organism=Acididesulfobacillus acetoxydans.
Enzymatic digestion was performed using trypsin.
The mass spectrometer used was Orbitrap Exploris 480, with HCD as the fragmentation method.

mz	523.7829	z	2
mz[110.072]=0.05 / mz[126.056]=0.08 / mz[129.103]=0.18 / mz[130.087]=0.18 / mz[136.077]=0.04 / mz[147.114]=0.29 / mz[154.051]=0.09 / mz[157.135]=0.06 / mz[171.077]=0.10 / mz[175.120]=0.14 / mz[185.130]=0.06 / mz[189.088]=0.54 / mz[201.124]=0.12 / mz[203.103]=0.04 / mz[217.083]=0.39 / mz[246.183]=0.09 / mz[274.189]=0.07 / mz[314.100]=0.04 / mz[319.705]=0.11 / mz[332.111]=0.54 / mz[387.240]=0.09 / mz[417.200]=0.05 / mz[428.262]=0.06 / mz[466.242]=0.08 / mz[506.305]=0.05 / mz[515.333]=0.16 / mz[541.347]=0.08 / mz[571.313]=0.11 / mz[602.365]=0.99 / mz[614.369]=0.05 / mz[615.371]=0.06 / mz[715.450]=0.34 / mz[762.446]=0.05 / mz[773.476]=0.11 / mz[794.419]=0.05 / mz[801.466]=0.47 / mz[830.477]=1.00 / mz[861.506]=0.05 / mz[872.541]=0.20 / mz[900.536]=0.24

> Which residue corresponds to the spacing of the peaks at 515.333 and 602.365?
With a residue mass of 87.032, serine (S) matches the gap of 87.032.

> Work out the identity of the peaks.
175.12 -> y1 +R; 274.19 -> y2 +V; 515.33 -> y4 +QL; 602.37 -> y5 +S; 715.45 -> y6 +I; 830.48 -> y7 +D; 217.08 -> b2 +SE; 332.11 -> b3 +D; 314.10 -> b3-18; 189.09 -> a2; 201.12 -> IS internal

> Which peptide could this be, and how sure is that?
SEDISQLVR [confident, 99%]
Probably co-isolated: GTLRLPYVK, charge 2, m/z 523.82; its peaks: 147.11 -> y1; 246.18 -> y2; 428.26 -> b4; 541.35 -> b5; 801.47 -> b7; 900.54 -> b8